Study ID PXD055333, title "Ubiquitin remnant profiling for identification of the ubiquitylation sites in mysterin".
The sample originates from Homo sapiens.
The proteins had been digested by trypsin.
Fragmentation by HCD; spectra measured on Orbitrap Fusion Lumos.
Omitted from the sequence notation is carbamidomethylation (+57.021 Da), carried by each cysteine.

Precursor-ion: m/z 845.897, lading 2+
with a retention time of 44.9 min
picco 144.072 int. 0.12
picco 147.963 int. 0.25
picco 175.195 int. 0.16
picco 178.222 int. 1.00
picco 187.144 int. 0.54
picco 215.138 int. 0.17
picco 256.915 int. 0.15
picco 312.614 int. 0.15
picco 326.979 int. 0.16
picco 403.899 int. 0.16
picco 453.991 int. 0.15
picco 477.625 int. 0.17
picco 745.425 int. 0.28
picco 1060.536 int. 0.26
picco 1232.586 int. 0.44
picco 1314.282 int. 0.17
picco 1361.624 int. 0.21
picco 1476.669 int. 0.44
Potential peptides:
- TIDEGDADEVTK[+114.0429]QR, 90%
Share of listed intensity explained: 47%; Bonds covered: 5 of 13; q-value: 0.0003; From protein: Lysine-specific demethylase 3B (KDM3B, Q7LBC6); Location: 1589-1602; Residues the ladder does not order: T1-I2, G5-D6, A7-E9, V10-R14
Fragment annotation:
picco 144.072 int. 0.12 none
picco 147.963 int. 0.25 none
picco 175.195 int. 0.16 none
picco 178.222 int. 1.00 none
picco 187.144 int. 0.54 a2
picco 215.138 int. 0.17 b2
picco 256.915 int. 0.15 none
picco 312.614 int. 0.15 none
picco 326.979 int. 0.16 none
picco 403.899 int. 0.16 none
picco 453.991 int. 0.15 none
picco 477.625 int. 0.17 none
picco 745.425 int. 0.28 y5
picco 1060.536 int. 0.26 y8
picco 1232.586 int. 0.44 y10
picco 1314.282 int. 0.17 none
picco 1361.624 int. 0.21 y11
picco 1476.669 int. 0.44 y12